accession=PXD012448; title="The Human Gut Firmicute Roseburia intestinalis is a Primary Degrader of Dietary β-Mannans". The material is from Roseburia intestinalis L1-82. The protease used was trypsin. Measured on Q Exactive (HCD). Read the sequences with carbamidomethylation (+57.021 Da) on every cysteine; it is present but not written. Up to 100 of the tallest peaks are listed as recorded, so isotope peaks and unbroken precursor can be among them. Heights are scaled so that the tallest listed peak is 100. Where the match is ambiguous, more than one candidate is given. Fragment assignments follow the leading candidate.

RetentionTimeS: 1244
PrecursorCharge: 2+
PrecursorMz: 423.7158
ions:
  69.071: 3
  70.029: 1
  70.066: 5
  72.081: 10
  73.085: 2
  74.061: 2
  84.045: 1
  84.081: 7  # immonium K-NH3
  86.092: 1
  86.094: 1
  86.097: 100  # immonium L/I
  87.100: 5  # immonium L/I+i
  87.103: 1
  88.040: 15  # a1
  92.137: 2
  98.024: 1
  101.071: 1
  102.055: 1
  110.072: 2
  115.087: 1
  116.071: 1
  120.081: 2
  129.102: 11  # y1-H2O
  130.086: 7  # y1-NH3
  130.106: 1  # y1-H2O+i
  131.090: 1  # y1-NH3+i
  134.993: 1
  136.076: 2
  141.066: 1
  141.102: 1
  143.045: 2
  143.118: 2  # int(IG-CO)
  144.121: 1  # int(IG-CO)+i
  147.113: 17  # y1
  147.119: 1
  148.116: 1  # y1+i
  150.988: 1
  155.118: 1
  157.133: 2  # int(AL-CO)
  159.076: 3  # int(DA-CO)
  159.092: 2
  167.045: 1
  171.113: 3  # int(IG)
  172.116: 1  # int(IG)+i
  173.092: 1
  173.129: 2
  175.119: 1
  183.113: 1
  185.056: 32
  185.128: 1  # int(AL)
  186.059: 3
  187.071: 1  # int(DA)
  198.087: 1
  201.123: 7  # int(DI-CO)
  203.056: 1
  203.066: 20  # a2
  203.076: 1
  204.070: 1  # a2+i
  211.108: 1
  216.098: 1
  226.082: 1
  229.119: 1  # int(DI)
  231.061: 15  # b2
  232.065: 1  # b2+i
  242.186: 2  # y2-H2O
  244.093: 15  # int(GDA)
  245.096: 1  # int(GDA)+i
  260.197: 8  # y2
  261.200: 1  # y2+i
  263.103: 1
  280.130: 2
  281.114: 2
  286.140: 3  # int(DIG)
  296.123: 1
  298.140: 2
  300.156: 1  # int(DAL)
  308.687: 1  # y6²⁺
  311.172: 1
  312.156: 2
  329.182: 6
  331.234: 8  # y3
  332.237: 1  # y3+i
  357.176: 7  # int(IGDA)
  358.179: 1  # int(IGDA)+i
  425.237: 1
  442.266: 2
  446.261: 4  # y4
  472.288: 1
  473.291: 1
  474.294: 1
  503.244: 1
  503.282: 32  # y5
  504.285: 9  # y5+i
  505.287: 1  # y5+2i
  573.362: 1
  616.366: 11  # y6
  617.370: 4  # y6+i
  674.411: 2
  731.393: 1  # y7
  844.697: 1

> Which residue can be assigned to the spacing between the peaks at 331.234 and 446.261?
Observed difference: 115.027. Matching residue: aspartate (D). Residue mass: 115.027.

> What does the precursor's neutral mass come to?
Subtract 1.00728 from the m/z and multiply the result by 2: 845.417 Da.

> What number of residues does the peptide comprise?
8 residues.

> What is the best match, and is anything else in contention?
DDIGDALK
How sure: almost certain, 99%
Could also be: none close

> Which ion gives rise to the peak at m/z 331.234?
mz=331.234; ion=y3; description=the last 3 residues (ALK), charge 1+

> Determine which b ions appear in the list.
b2.

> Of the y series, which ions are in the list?
y1, y2, y3, y4, y5, y6 and y7.